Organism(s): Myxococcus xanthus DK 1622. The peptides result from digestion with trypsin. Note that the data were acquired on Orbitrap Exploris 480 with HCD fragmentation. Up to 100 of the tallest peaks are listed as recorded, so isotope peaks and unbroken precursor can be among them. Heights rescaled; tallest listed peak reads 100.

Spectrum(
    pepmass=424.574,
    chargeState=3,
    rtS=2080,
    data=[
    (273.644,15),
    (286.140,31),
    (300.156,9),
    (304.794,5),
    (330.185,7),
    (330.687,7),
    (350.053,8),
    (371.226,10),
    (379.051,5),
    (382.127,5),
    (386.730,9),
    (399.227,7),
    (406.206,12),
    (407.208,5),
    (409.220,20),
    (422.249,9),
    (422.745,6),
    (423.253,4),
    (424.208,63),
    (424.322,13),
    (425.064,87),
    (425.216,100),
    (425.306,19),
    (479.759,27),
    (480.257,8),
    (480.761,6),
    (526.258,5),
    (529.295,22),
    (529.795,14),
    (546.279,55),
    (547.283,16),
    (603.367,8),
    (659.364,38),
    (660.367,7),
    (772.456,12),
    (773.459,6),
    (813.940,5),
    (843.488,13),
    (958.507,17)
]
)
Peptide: TLVDALIHSFR - 0.99
Calculated monoisotopic mass: 1270.7034 Da | Matched intensity: 49% | Taxon: Myxococcus xanthus
Matched peaks: 273.64 y4++; 286.14 internal VDA; 300.16 internal DAL; 330.19 y5++; 386.73 y6++; 399.23 internal LVDA; 409.22 y3+; 422.25 y7++; 479.76 y8++; 480.26 y8++ 13C; 480.76 y8++ 13C2; 529.30 y9++; 529.80 y9++ 13C; 546.28 y4+; 547.28 y4+ 13C; 659.36 y5+; 660.37 y5+ 13C; 772.46 y6+; 773.46 y6+ 13C; 843.49 y7+; 958.51 y8+